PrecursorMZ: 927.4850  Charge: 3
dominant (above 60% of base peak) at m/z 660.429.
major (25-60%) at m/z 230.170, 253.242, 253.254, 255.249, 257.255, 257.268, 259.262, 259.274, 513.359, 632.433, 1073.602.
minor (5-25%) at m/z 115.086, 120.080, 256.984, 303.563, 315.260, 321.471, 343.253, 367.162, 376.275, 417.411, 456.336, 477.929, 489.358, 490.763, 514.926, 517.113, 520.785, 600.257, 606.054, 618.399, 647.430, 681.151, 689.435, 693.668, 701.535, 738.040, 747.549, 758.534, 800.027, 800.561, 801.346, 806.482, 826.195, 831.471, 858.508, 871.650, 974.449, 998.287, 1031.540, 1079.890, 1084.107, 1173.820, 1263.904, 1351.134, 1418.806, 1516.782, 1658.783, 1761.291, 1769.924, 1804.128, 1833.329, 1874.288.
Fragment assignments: 376.275 [y1 +K(+229.16)], 489.358 [y2 +I], 618.399 [y3 +E], 689.435 [y4 +A], 1073.602 [y8], 343.253 [b1 +(+229.16)-I], 456.336 [b2 +L], 513.359 [b3 +G], 660.429 [b4 +F], 315.260 [a1], 632.433 [a4], 120.080 [immonium F], 230.170 [whole tag]
Best match: (+229.16)-ILGFPC(+57.02)NQFGSQEPGTEAEIK(+229.16)
Confidence: 0.99
Molecular formula: C118[13C]8H196N28[15N]2O38S | Monoisotopic mass: 2779.4257 Da | Precursor error: +2.7 ppm | Measured neutral mass: 2779.433 Da

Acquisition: Sampled organism(s): Mytilus galloprovincialis. The study tests how two cryoprotectants, dimethyl sulfoxide and ethylene glycol, affect Mediterranean mussel oocytes, either alone with flash freezing or followed by monitored slow freezing, against seawater controls. Oocytes from four females were split into five treatments. The 20 samples were TMT-labelled and pooled, so each run holds a mix of conditions. Recorded for this sample: material: oocytes; multiplexed conditions: seawater control, DMSO 1.5 M, ethylene glycol 1.5 M, each cryoprotectant with flash freezing or monitored slow freezing; fraction: 6. Digestion: trypsin. Tandem mass spectra were obtained on LTQ Orbitrap Elite.